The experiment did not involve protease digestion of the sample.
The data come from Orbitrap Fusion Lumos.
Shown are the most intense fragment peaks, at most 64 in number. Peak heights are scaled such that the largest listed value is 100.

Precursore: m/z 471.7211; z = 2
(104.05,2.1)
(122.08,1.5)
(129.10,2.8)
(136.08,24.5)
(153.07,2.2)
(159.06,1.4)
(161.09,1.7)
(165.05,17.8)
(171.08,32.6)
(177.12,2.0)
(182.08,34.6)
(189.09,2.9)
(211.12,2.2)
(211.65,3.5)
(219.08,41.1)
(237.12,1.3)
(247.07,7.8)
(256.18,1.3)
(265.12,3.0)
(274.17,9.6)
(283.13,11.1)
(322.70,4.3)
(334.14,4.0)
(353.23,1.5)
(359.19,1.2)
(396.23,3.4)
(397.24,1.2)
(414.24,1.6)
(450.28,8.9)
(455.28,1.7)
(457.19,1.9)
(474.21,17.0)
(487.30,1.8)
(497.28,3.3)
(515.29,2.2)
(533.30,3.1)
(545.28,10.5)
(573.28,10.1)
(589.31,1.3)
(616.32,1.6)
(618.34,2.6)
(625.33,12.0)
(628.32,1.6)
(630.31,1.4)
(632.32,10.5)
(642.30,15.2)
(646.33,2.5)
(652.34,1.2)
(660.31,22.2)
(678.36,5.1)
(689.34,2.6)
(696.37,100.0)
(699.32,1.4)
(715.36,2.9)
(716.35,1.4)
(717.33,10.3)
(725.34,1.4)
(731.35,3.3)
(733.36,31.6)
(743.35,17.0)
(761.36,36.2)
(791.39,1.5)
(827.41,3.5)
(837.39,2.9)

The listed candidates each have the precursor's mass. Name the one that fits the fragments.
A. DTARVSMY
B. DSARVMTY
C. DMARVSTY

C
The counts of b and y ions that match are 3 for A, 5 for B and 10 for C.

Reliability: 0.99
Peaks accounted for:
imm M	104.05
imm Y	136.08
internal-ST-CO	161.09
internal-ST-H2O	171.08
y1	182.08
internal-ST	189.09
a2	219.08
b2	247.07
internal-RV	256.18
y2-H2O	265.12
y2	283.13
internal-MAR	359.19
internal-ARVS	414.24
b4-NH3	457.19
b4	474.21
a5	545.28
b5	573.28
y5	625.33
a6	632.32
b6-H2O	642.30
b6	660.31
y6-H2O	678.36
y6	696.37
a7	733.36
b7-H2O	743.35
b7	761.36
y7	827.41